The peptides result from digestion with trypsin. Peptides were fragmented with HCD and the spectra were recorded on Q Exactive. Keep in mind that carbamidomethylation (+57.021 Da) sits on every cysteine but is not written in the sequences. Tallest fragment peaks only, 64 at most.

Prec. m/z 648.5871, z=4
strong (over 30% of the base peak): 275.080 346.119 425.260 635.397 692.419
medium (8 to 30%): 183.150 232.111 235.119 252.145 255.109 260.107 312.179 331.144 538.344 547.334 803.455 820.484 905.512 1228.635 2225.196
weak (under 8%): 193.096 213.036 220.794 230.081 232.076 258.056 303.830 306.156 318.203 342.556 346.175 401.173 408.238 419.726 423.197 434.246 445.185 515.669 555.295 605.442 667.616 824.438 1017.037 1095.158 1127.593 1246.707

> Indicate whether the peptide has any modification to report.
No modification to report.

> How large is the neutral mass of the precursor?
Applying (m/z − 1.00728) × 4 yields 2590.319 Da.

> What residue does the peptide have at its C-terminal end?
Arginine (R).

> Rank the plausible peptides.
NCAVCVIKPHAITSGYQGPILHR (prob. 99%)

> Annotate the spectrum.
232.076	int(CA)
232.111	int(VC-CO)
235.119	int(PH)
258.056	b2-NH3
260.107	int(VC)
275.080	b2
306.156	int(PHA)
312.179	y2
318.203	y5++
331.144	int(CAV)
346.119	b3
408.238	y3-NH3
425.260	y3
445.185	b4
538.344	y4
555.295	y10-H2O++
635.397	y5
692.419	y6
803.455	y7-NH3
820.484	y7
1127.593	y10
1228.635	y11

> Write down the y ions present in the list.
y2, y3, y4, y5, y6, y7, y10 and y11.

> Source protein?
Nucleoside diphosphate kinase (LMXM_34_3870, E9B6R5), residues 197 to 219.

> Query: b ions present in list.
b2, b3 and b4.

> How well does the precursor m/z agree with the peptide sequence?
Calculated m/z: 648.5888; error: -2.6 ppm.